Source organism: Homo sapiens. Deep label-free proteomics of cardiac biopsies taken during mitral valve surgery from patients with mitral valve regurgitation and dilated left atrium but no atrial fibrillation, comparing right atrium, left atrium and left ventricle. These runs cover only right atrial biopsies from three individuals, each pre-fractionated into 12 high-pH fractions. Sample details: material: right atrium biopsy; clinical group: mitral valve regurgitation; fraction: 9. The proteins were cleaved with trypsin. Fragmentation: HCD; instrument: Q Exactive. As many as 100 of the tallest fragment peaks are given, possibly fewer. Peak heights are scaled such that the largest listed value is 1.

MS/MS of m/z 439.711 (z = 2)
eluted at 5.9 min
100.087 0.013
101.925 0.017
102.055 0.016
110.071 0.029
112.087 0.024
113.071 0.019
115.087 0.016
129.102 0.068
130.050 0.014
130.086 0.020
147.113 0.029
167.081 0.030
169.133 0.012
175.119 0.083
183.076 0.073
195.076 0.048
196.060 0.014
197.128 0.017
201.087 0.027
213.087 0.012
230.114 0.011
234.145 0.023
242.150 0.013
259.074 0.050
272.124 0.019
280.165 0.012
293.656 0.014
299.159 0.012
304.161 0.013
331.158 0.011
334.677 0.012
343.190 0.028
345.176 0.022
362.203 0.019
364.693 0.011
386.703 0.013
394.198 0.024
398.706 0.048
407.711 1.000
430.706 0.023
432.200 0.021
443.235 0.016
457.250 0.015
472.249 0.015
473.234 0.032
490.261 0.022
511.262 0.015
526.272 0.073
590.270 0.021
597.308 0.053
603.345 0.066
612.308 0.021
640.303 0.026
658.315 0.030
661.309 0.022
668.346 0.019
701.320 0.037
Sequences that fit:
  [+42.0106]-SAAM[+15.9949]RER, 90%
Modifications: acetylation on the N-terminus and oxidation on M4 | Chemical formula: C33H59N13O13S | Theoretical neutral mass: 877.4076 Da | Share of listed intensity explained: 57% | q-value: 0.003 | Protein's organism: Homo sapiens
Ion assignments:
102.06: a1
112.09: imm(R-NH3)
130.05: b1
175.12: y1
183.08: b2-H2O
201.09: b2
272.12: b3
304.16: y2
331.16: y5-NH3^2+
407.71: precursor-CH4SO^2+
430.71: precursor-H2O^2+
443.24: y3-NH3
511.26: b5-CH4SO
590.27: y4-NH3
640.30: b6-CH4SO
661.31: y5-NH3